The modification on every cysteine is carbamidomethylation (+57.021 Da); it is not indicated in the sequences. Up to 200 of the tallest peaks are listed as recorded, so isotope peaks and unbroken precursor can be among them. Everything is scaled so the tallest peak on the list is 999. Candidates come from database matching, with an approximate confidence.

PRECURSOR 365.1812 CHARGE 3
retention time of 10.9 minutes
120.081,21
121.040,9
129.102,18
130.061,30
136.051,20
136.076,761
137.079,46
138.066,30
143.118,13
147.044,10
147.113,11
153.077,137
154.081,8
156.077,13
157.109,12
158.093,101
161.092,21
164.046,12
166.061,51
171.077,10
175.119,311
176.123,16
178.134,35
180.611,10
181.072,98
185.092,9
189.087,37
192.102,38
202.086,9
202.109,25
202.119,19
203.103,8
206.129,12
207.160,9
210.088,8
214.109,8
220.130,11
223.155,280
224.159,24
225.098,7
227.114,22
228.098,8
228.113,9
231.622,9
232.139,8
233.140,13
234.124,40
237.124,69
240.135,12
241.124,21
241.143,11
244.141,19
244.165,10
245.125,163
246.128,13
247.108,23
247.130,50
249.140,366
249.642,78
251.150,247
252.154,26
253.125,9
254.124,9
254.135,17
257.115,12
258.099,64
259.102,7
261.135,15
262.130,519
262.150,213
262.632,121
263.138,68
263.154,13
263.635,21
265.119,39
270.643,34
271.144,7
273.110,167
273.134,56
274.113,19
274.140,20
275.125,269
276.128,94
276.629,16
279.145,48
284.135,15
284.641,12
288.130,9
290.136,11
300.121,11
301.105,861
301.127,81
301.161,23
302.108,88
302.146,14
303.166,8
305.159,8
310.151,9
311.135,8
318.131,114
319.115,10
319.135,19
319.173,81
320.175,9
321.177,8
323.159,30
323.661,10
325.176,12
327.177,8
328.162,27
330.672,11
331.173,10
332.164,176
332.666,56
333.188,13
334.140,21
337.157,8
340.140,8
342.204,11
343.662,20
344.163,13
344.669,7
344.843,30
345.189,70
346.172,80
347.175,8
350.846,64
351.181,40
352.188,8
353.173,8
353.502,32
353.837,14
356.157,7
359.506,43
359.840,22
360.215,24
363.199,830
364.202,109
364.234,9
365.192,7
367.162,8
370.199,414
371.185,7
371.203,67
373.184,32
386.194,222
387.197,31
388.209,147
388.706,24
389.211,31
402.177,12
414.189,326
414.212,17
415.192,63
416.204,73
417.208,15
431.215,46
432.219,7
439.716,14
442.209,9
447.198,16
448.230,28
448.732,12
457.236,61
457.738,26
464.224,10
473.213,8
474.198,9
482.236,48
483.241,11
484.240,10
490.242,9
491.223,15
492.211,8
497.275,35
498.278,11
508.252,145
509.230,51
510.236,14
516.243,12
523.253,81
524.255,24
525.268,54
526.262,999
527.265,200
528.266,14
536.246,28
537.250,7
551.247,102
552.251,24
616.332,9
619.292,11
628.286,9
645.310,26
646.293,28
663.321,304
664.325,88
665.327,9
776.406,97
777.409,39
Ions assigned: Imm-Y 136.076, Imm-Y iso1 137.079, a1 153.077, a1 iso1 154.081, y1-H2O 157.109, y1-NH3 158.093, TS-CO internal 161.092, TS-H2O internal 171.077, y1 175.119, y1 iso1 176.123, b1 181.072, TS internal 189.087, HL-CO internal 223.155, HL-CO internal iso1 224.159, YT-CO internal 237.124, y2-H2O 244.141, y2-NH3 245.125, y2-NH3 iso1 246.128, YT-H2O internal 247.108, HL internal 251.150, HL internal iso1 252.154, y2 262.150, y2 iso1 263.154, YT internal 265.119, HY-CO internal 273.134, HY-CO internal iso1 274.140, b4^2+ 284.641, a2 290.136, b2-H2O 300.121, HY internal 301.127, y7^3+ 305.159, b2 318.131, b2 iso1 319.135, y5-H2O^2+ 323.159, y5-H2O^2+ iso1 323.661, y5^2+ 332.164, y5^2+ iso1 332.666, y3-H2O 345.189, y3-NH3 346.172, y3-NH3 iso1 347.175, precursor-NH3^3+ 359.506, precursor-NH3^3+ iso1 359.840, y3 363.199, y3 iso1 364.202, HLH internal 388.209, HLH internal iso1 389.211, HYT internal 402.177, LHY internal 414.212, b3 431.215, b3 iso1 432.219, y7-H2O^2+ 448.230, y7-H2O^2+ iso1 448.732, y7^2+ 457.236, y7^2+ iso1 457.738, y4-H2O 508.252, y4 526.262, y4 iso1 527.265, y4 iso2 528.266, y5-H2O 645.310, y5-NH3 646.293, y5 663.321, y5 iso1 664.325, y5 iso2 665.327, y6 776.406, y6 iso1 777.409
Peptide matches: {"(carb)-HHLHYTSR": "near certain"}
Theoretical neutral mass: 1092.5213 Da
Error: +0.4 ppm
Explained intensity: 53%
Bond coverage: 7 of 7
Source protein: Unconventional myosin-Ig (MYO1G, B0I1T2)
Position in protein: 493-500
Measured neutral mass: 1092.522 Da
Order not shown by the fragments: none

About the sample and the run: Sample species: Homo sapiens. Experimental condition: clinical group: histologically normal; time: adult; material: monocytes; extract: basic reversed-phase peptide fractionation; method: basic reversed-phase fractionation, LTQ Orbitrap Elite; fraction: 24. Proteolytic enzyme: trypsin. Precursors were fragmented using HCD.